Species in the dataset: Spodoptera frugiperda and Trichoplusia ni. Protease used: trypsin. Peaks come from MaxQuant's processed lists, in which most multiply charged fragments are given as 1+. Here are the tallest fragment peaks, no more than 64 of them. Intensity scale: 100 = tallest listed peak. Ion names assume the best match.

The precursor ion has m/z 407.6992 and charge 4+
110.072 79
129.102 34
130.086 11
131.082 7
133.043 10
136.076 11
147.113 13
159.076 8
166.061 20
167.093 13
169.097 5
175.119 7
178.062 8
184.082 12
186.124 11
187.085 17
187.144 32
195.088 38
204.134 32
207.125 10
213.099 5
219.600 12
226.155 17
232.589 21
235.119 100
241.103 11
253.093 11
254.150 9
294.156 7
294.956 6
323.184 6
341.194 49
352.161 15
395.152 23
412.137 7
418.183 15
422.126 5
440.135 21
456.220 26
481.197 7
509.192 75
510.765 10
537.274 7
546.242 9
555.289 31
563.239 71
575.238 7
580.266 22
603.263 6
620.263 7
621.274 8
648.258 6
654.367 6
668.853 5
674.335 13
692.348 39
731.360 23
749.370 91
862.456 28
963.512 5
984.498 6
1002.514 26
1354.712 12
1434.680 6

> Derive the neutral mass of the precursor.
1626.768 Da, found by subtracting 1.00728 from the m/z and multiplying the difference by 4.

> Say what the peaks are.
  147.113 y1
  204.134 y2
  341.194 y3
  456.220 y4
  555.289 y5
  692.348 y6
  749.370 y7
  862.456 y8
  510.765 y10 2+
  235.119 b2
  395.152 b3
  509.192 b4
  129.102 y1-H2O
  130.086 y1-NH3
  186.124 y2-H2O
  323.184 y3-H2O
  537.274 y5-H2O
  674.335 y6-H2O
  731.360 y7-H2O
  1002.514 y10-H2O
  648.258 b6-NH3
  207.125 a2
  481.197 a4
  131.082 internal-GT-CO
  159.076 internal-GT
  167.093 internal-GH-CO
  195.088 internal-GH
  253.093 internal-DH
  294.156 internal-GHV
  352.161 internal-HVD
  412.137 internal-HC[Carbamidomethyl]N
  110.072 immonium H
  133.043 immonium C(cam)

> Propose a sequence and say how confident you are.
PHC[Carbamidomethyl]NVGTIGHVDHGK
Confidence in the match: 0.99
Next best: none close

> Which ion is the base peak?
Identity of m/z 235.119: b2 - the first 2 residues (PH), charge 1+.

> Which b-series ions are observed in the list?
b2, b3 and b4.

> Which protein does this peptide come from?
Elongation factor Tu (LOC118266754, A0A2H1X2I4, Spodoptera frugiperda), residues 58 to 72 (not unique: other genes encoding it, 1).

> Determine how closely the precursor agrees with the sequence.
Error -0.5 ppm vs. calculated m/z 407.6994.